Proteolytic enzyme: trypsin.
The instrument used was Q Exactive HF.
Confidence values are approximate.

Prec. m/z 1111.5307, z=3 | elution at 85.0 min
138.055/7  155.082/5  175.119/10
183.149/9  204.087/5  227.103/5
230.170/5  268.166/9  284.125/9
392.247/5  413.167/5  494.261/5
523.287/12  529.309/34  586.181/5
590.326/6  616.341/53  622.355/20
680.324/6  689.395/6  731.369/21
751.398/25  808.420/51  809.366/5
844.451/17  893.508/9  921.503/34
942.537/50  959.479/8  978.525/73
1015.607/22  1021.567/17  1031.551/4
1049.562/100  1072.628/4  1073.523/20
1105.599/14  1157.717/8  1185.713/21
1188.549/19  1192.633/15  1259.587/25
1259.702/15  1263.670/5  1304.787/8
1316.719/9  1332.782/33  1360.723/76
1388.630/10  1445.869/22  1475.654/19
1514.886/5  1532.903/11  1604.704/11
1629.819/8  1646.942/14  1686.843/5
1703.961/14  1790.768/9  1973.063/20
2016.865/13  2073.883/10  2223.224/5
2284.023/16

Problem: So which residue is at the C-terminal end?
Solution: Arginine [R].

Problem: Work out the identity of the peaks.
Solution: y1 175.119; y5 529.309; y6 616.341; y7 731.369; y8 844.451; y9 959.479; y10 1073.523; y11 1188.549; y12 1259.587; y13 1388.630; y14 1475.654; y15 1604.704; y17 1790.768; y19 2016.865; y20 2073.883; y22 2284.023; b1 392.247; b2 523.287; b3 622.355; b4 751.398; b5 808.420; b6 921.503; b7 978.525; b8 1049.562; b10 1259.702; b11 1316.719; b8-H2O 1031.551; a6 893.508; a8 1021.567; internal GP 155.082; internal PE 227.103; internal PLG 268.166; internal GPE 284.125; internal PEGE 413.167; internal PLGPE 494.261

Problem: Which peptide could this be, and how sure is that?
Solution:
1) (tmtpro)-SMVEGLGAPLGPEGEESEADNDIDSPGSLR: confident

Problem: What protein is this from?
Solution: Rho guanine nucleotide exchange factor 26 (Arhgef26, D4A1D2), residues 278 to 307.

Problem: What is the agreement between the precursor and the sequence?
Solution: A theoretical m/z of 1111.5302 puts the error at +0.5 ppm.